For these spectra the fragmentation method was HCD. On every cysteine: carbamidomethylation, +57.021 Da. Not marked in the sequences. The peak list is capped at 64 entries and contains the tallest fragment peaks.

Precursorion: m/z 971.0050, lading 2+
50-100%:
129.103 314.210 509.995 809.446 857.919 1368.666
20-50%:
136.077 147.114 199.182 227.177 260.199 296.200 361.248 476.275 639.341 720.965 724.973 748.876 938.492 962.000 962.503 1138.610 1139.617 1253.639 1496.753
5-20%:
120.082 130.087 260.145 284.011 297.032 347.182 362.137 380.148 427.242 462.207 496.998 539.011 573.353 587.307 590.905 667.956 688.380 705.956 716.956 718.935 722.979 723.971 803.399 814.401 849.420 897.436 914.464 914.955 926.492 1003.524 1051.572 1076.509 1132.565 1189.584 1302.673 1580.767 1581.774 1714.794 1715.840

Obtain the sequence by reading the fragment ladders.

Converting the precursor at m/z 971.0050 (2+) to neutral mass gives 1939.995 Da.

In the y series, reading runs from the C-terminus and begins at water plus a proton (19.018):
y1 147.114: +128.096 = K
y2 260.199: +113.085 = L/I
y3 361.248: +101.049 = T
y4 476.275: +115.027 = D
y5 639.341: +163.066 = Y
y7 809.446: +170.105 = a gap that may be A + V, or G + L/I (this step gives no order)
y8 938.492: +129.046 = E
y9 1051.572: +113.080 = L/I
y10 1138.610: +87.038 = S
y11 1253.639: +115.029 = D
y12 1368.666: +115.027 = D
y13 1496.753: +128.087 = K
The gap from the last y ion to the whole peptide (MH+) is 444.25, which corresponds to unidentified residues

Here is the b series, read from the N-terminus and starting from a proton (1.007):
b2 227.177: +226.170 = tentatively L/I + L/I
b3 314.210: +87.033 = S
b5 573.353: +259.143 = a gap that may be K + M (this step gives no order)
b6 688.380: +115.027 = D
b7 803.399: +115.019 = D
b9 1003.524: +200.125 = a gap that may be L/I + S, or T + V (this step gives no order)
b10 1132.565: +129.041 = E
b11 1189.584: +57.019 = G
b12 1302.673: +113.089 = L/I
b14 1580.767: +278.094 = a gap that may be D + Y, or F + M, or M + M(+15.99) (this step gives no order)
The gap from the last b ion to the whole peptide (MH+, less water) is 342.23, which corresponds to unidentified residues

The complement of y 1496.753 lies 131.05 from b 314.210: M

Putting the steps together: {226.170}SMKDDSLEGLYDTLK. This is not a full sequence. I and L are not distinguished.

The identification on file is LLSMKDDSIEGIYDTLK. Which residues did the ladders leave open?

- LL: calculated 226.168, observed 226.170
Total: 1939.981 Da calculated, 1939.995 Da from the precursor.

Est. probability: 99%
Peak labels: 147.114 y(1), 260.199 y(2), 361.248 y(3), 476.275 y(4), 639.341 y(5), 809.446 y(7), 938.492 y(8), 1051.572 y(9), 1138.610 y(10), 1253.639 y(11), 1368.666 y(12), 1496.753 y(13), 748.876 y(13)++, 814.401 y(14)++, 857.919 y(15)++, 914.464 y(16)++, 227.177 b(2), 314.210 b(3), 573.353 b(5), 688.380 b(6), 803.399 b(7), 1003.524 b(9), 1132.565 b(10), 1189.584 b(11), 1302.673 b(12), 1580.767 b(14), 129.103 y(1)-H2O, 130.087 y(1)-NH3, 296.200 b(3)-H2O, 427.242 b(4)-H2O, 199.182 a(2), 962.000 precursor-H2O++, 962.503 precursor-NH3++, 260.145 int. MK, 362.137 int. YDT-H2O, 380.148 int. YDT, 462.207 int. SMKD, 136.077 imm. Y, 1139.617 y(10) M+1, 1581.774 b(14) M+1